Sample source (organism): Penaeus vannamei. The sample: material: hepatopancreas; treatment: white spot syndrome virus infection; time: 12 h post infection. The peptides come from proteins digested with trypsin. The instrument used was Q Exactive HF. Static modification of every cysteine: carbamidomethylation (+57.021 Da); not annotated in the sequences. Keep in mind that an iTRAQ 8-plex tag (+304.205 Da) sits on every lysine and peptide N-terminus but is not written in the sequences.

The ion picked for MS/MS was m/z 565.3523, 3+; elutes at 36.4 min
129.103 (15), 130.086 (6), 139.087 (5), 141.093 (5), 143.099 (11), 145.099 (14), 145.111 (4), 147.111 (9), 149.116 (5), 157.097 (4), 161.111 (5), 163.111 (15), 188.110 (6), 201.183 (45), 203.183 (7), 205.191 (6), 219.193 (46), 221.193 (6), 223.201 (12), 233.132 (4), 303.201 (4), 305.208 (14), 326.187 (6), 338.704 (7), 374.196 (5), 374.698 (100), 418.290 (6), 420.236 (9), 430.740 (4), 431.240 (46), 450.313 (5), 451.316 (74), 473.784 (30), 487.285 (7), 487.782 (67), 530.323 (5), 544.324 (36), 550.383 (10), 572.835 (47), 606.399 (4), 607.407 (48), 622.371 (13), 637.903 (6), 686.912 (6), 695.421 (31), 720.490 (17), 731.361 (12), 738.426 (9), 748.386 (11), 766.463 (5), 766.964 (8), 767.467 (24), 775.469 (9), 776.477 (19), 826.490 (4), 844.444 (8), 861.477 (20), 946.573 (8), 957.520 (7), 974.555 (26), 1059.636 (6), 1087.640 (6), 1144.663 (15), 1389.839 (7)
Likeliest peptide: DRGDLLLGVK 99%
Mods: only the fixed ones
Elemental formula: C61[13C]14H132N20[15N]2O21
Matched intensity: 57%
Residues whose order the peaks leave open: R2-D4
What each peak is:
int(GV-CO): 129.103
int(GV): 157.097
b4²⁺: 374.698
b1: 420.236
b5²⁺: 431.240
y1: 451.316
b6²⁺: 487.782
b7²⁺: 544.324
y2: 550.383
b8²⁺: 572.835
y3: 607.407
b9²⁺: 622.371
y9²⁺: 637.903
y4: 720.490
b4-NH3: 731.361
b4: 748.386
b5-NH3: 844.444
b5: 861.477
b6-NH3: 957.520
b6: 974.555
b7: 1087.640
b8: 1144.663